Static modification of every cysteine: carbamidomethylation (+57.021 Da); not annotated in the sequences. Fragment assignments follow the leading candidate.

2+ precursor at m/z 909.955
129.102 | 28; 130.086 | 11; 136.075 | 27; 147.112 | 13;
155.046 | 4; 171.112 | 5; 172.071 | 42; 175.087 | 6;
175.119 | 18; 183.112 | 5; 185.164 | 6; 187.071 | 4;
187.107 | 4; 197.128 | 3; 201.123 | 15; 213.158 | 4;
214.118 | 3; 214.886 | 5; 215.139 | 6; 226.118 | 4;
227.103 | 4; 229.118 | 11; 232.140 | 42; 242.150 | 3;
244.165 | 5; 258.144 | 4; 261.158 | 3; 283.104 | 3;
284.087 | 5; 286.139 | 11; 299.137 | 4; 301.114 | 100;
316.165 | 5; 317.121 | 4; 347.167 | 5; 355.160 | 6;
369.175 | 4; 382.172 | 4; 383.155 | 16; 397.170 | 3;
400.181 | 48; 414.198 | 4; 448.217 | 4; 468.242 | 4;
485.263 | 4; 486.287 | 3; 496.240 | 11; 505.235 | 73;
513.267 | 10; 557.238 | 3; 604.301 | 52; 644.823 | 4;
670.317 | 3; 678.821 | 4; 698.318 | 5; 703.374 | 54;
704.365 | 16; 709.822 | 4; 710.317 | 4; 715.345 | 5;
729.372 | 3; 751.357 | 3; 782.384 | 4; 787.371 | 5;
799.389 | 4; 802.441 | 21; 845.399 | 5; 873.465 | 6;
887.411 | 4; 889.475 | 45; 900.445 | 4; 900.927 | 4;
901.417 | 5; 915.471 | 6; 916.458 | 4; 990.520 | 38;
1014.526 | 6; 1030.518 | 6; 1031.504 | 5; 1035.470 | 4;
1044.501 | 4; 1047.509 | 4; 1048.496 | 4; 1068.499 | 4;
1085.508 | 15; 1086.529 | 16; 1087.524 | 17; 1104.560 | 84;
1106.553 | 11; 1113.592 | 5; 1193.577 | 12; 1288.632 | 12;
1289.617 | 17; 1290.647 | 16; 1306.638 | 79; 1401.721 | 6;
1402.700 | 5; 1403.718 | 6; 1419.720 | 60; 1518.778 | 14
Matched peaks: y1 +R (175.119), y2 +G (232.140), y3 +D (347.167), y4 +T (448.217), y5 +G (505.235), y6 +V (604.301), y7 +V (703.374), y8 +V (802.441), y9 +S (889.475), y10 +T (990.520), y11 +N (1104.560), y12 +W[Oxidation] (1306.638), y13 +L (1419.720), y14 +V (1518.778), b2 +NG (172.071), b3 +E (301.114), b4 +V (400.181), b5 +L (513.267), b6 +W[Oxidation] (715.345), y11-NH3 (1087.524), y12-H2O (1288.632), y12-NH3 (1289.617), y12-H2O++ (644.823), y13-H2O (1401.721), y13-NH3 (1402.700), b2-NH3 (155.046), b3-H2O (283.104), b3-NH3 (284.087), b4-H2O (382.172), b4-NH3 (383.155), b5-NH3 (496.240), b6-NH3 (698.318), int VL-CO (185.164), int GE (187.071), int SV (187.107), int EV-CO (201.123), int VL (213.158), int EV (229.118), int VGT (258.144), int GEV (286.139), int LW[Oxidation] (316.165), int W[Oxidation]N (317.121)
Proposed sequence: NGEVLW[Oxidation]NTSVVVGTDGR (confidence 90%)
Modified residues: oxidation on W6 | Molecular formula: C77H123N23O28 | Theoretical neutral mass: 1817.8908 Da | Explained intensity: 72% | Bond coverage: 15 of 16 | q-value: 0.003 | From protein: Beta-ureidopropionase (100114526, A0A7M7G229) | Protein positions: 177-193 | Measured neutral mass: 1817.895 Da | Order not shown by the fragments: N1-G2

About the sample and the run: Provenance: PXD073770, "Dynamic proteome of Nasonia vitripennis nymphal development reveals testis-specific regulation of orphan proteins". The material is from Nasonia vitripennis. Proteolytic enzyme: trypsin. Acquisition instrument: Q Exactive HF.